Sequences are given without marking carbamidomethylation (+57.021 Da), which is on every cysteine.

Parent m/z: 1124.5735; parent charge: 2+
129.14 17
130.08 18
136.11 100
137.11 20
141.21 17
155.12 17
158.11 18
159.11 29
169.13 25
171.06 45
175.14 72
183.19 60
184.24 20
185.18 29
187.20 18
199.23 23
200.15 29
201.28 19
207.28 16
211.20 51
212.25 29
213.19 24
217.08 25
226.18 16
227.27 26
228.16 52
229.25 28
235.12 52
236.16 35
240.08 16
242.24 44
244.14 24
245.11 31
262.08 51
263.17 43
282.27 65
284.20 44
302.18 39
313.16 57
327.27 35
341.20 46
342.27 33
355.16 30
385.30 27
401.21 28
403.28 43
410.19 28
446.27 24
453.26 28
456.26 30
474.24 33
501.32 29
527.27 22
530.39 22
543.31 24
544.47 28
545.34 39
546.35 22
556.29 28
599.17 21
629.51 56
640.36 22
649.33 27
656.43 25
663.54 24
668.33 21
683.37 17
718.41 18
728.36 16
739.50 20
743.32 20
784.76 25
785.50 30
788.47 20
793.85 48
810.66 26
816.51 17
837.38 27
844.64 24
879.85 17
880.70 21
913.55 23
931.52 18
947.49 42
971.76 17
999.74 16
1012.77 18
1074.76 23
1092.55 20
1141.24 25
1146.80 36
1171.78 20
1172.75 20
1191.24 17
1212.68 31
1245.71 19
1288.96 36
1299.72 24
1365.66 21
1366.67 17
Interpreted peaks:
175.14: y(1)
947.49: y(7)
1245.71: y(10)
793.85: y(13)^2+
171.06: b(2)
341.20: b(4)
158.11: y(1)-NH3
242.24: a(3)
313.16: a(4)
136.11: imm Y
Best match: VAVAASYPEDVAQHFVEFLR
Match probability: 90%
Close rivals: n/a
Mods: none; Calculated mass: 2247.1324 Da; Precursor error: +0.0 ppm; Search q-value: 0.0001; Observed mass: 2247.132 Da; Order not shown by the fragments: V1-A2, V3-A4, A5-Y7, P8-D10, V11-Q13, H14-L19

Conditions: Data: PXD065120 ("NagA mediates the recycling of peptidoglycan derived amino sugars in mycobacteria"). Source species: Mycolicibacterium smegmatis. Sample conditions: material: whole cells; medium: Middlebrook 7H9; time: mid-exponential phase (OD600 0.8); genotype: wild type. Digestion of the proteins employed trypsin. Acquisition instrument: Orbitrap Fusion. Fragment masses are of low resolution, good to about 0.5 m/z.